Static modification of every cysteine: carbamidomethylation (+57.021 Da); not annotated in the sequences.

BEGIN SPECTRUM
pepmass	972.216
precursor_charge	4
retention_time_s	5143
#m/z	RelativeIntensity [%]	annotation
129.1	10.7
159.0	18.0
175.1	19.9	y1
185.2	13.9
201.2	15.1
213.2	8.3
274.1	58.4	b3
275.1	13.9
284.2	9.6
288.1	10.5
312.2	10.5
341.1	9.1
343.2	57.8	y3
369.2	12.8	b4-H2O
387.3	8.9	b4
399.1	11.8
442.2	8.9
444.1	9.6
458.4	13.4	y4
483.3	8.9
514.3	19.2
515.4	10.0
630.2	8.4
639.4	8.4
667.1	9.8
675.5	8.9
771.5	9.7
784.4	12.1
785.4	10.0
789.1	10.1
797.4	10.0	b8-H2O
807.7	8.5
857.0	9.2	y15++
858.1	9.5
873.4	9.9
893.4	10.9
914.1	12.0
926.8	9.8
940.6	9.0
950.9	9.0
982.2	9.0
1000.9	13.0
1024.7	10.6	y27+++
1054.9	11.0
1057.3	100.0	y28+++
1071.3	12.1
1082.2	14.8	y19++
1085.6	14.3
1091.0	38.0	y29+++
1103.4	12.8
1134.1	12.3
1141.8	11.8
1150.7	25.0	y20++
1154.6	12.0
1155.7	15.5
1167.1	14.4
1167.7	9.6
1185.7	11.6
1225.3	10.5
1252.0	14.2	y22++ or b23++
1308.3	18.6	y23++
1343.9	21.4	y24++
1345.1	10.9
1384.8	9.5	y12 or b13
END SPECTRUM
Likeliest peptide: SADITETPAWQALSDHHAEIGDRHLTELFADDPAR, probability 0.99
Calculated monoisotopic mass: 3884.8354 Da
Matched intensity: 46%
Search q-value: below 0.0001
From protein: Glucose-6-phosphate isomerase (pgi, A0R3N9)
Residues: 2-36
Organism: Mycolicibacterium smegmatis
Precursor neutral mass: 3884.835 Da
Stretches of unproven order: S1-D3, T5-E6, A9-Q11, L13-D15, H17-I20, G21-D31, P33-A34

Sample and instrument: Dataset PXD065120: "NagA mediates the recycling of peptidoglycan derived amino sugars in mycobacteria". Species sampled: Mycolicibacterium smegmatis. Experimental condition: material: whole cells; medium: Middlebrook 7H9; time: mid-exponential phase (OD600 0.8); genotype: wild type. Digestion enzyme: trypsin. Data acquired on Orbitrap Fusion. MS2 resolution: low (0.5 m/z tolerance).